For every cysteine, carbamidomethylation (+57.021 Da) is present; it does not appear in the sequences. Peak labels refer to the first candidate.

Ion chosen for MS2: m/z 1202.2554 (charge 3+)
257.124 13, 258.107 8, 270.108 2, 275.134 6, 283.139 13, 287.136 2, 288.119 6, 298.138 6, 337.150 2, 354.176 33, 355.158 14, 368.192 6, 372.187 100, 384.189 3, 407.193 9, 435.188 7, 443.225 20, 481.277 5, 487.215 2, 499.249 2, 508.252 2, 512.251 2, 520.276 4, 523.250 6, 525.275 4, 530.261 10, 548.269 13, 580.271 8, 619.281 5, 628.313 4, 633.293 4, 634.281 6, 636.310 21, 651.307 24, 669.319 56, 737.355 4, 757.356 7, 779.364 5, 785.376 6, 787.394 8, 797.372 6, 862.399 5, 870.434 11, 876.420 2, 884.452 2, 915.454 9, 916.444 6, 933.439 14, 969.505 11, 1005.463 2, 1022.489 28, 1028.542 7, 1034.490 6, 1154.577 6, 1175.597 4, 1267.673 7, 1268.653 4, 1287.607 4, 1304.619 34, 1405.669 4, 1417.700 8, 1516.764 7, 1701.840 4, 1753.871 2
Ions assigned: 257.124 [y2-18]; 258.107 [y2-17]; 270.108 [b3-18]; 275.134 [y2]; 283.139 [PGQ internal]; 287.136 [GQT internal]; 288.119 [b3]; 298.138 [PEA internal]; 354.176 [y3-18]; 355.158 [y3-17]; 368.192 [PAAQ internal]; 372.187 [y3]; 384.189 [GQTP internal]; 407.193 [a4]; 435.188 [b4]; 443.225 [y4]; 481.277 [PAAQI internal]; 508.252 [PGQPQ internal]; 520.276 [a5]; 523.250 [PEAPQ internal]; 530.261 [b5-18]; 548.269 [b5]; 580.271 [PQQPE internal]; 628.313 [PAAQIM[Oxidation] internal]; 636.310 [PGQPQQ internal]; 651.307 [y6-18]; 669.319 [y6]; 779.364 [y7-18]; 787.394 [b8]; 797.372 [y7]; 915.454 [b9]; 1005.463 [y9-17]; 1022.489 [y9]; 1028.542 [b10]; 1304.619 [b12]; 1405.669 [y13]; 1417.700 [b13]; 1516.764 [b14]; 1701.840 [b16]
Candidates, best first:
1. TEGFLPAAQIM[Oxidation]EIVGQIEAGQTPGQPQQPEAPQQ - almost certain
Chemical formula: C156H246N42O54S
Share of listed intensity explained: 80%
Source protein: Uncharacterized protein (CHLRE_02g142800v5, A8J0Q8)
Residues: 150-183
Observed mass: 3603.744 Da

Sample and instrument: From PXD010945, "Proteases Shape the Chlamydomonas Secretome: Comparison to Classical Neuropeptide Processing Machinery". Derived from Chlamydomonas reinhardtii. Sample details: material: soluble secretome of mating gametes; extract: SDS-PAGE gel slice, tryptic digest. Digestion was done with trypsin. Recorded on Orbitrap Fusion.